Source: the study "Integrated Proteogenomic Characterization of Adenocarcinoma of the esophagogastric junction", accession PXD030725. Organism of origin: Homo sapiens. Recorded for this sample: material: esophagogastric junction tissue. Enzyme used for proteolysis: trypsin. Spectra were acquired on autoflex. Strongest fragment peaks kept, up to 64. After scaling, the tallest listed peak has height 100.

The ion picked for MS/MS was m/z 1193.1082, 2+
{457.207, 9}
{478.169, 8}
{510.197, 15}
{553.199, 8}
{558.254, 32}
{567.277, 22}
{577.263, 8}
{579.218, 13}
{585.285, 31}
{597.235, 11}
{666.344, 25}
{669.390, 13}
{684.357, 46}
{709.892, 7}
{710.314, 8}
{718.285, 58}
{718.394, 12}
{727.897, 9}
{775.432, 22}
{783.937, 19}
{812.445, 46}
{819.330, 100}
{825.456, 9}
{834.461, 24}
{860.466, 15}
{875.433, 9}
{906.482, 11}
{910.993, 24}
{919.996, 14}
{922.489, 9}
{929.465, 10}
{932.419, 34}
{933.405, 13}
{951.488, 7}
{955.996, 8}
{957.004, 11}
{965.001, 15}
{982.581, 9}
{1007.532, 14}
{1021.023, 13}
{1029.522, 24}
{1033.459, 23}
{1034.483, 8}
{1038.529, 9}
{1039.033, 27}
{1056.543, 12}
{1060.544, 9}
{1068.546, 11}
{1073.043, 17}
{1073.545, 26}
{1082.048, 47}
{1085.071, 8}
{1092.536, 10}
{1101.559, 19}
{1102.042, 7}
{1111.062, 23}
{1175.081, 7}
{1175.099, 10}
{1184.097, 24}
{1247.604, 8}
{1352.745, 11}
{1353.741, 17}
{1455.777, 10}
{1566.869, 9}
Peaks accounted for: 457.207 is y4, 558.254 is y5 +T, 718.285 is y6 +C(cam), 819.330 is y7 +T, 932.419 is y8 +L, 1033.459 is y9 +T, 1247.604 is y11 +TL, 1056.543 is y19(2+), 1085.071 is y20(2+) +G, 585.285 is b6, 684.357 is b7 +V, 812.445 is b8 +K, 1352.745 is b13, 1566.869 is b15 +TL, 783.937 is b15(2+), 834.461 is b16(2+) +T, 965.001 is b18(2+) +C(cam)T, 1038.529 is b19(2+) +F, 1082.048 is b20(2+) +S, 567.277 is b6-H2O, 666.344 is b7-H2O, 718.394 is b14-H2O(2+), 775.432 is b15-NH3(2+), 825.456 is b16-H2O(2+), 955.996 is b18-H2O(2+), 1029.522 is b19-H2O(2+), 1073.043 is b20-H2O(2+), 1073.545 is b20-NH3(2+), 1101.559 is b21-H2O(2+), 1102.042 is b21-NH3(2+), 1184.097 is p-H2O(2+), 510.197 is int TC(cam)TF, 1353.741 is b13 M+1
Candidates, best first: {"ESGPTLVKPTQTLTLTC(cam)TFSGF": 0.99}
Mods: carbamidomethylation on C17; Molecular formula: C106H169N25O35S; Theoretical neutral mass: 2384.1934 Da; Share of listed intensity explained: 69%; Bonds covered: 14 of 21; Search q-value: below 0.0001; Precursor neutral mass: 2384.202 Da; Order taken from the database: E1-S2, P4-L6, P9-Q11, T12-L13, G21-F22